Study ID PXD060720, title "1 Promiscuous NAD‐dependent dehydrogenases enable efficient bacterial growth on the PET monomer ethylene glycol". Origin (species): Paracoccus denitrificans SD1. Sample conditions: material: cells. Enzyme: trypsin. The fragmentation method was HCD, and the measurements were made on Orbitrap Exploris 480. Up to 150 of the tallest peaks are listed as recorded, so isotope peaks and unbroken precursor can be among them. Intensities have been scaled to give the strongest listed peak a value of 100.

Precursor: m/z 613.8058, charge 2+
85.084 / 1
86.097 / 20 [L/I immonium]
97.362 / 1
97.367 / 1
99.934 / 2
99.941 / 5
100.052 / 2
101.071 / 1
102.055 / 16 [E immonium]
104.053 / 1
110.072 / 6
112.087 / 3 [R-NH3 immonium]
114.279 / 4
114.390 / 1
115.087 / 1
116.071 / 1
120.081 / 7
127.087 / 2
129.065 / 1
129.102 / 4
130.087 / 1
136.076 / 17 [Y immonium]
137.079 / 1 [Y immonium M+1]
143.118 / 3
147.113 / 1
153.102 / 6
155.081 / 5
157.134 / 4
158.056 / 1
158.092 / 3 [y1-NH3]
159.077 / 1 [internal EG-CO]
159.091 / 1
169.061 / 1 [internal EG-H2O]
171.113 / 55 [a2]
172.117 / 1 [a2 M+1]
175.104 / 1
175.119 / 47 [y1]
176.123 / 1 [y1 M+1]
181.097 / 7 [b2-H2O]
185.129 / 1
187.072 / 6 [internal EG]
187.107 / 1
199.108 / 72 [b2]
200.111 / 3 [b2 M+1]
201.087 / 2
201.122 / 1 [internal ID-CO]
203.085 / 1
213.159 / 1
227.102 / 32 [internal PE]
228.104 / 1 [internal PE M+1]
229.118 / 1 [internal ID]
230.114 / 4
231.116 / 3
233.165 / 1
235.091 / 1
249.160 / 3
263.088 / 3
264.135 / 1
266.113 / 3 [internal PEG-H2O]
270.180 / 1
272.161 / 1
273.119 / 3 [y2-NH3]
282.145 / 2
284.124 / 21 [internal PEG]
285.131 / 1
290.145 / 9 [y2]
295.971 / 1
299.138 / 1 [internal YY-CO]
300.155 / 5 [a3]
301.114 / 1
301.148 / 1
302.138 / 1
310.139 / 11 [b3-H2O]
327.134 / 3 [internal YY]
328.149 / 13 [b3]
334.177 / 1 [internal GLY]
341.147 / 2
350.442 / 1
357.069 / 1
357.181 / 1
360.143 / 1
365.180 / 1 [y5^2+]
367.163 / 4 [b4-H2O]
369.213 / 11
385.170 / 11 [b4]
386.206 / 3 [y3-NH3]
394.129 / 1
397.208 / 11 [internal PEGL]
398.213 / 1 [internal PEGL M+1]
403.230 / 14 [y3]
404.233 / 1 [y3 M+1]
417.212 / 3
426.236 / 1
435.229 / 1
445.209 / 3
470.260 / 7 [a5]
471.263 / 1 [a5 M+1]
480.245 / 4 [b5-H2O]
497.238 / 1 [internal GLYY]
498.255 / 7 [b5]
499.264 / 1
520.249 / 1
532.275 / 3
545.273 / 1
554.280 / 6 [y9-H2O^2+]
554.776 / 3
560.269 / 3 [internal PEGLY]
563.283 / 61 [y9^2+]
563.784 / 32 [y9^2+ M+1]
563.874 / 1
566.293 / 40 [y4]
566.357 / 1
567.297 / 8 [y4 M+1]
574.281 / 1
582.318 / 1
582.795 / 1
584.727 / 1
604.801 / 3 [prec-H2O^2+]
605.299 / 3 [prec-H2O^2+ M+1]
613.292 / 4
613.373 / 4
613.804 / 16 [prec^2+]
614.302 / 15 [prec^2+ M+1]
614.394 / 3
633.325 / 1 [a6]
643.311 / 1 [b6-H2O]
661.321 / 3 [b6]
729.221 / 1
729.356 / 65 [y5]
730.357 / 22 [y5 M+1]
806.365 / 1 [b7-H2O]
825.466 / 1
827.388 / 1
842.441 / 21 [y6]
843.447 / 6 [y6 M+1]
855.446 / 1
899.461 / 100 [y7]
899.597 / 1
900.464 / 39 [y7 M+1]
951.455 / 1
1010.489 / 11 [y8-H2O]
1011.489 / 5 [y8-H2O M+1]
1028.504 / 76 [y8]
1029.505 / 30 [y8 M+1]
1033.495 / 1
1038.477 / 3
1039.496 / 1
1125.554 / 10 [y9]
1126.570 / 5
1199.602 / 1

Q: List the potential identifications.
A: TPEGLYYIDR - very high

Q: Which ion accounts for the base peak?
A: For m/z 899.461, the assignment is y7: the last 7 residues (GLYYIDR), charge 1+.

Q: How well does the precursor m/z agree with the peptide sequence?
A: That is an error of -0.7 ppm, since the calculated m/z is 613.8062.

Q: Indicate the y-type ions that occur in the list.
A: y1, y2, y3, y4, y5, y6, y7, y8 and y9.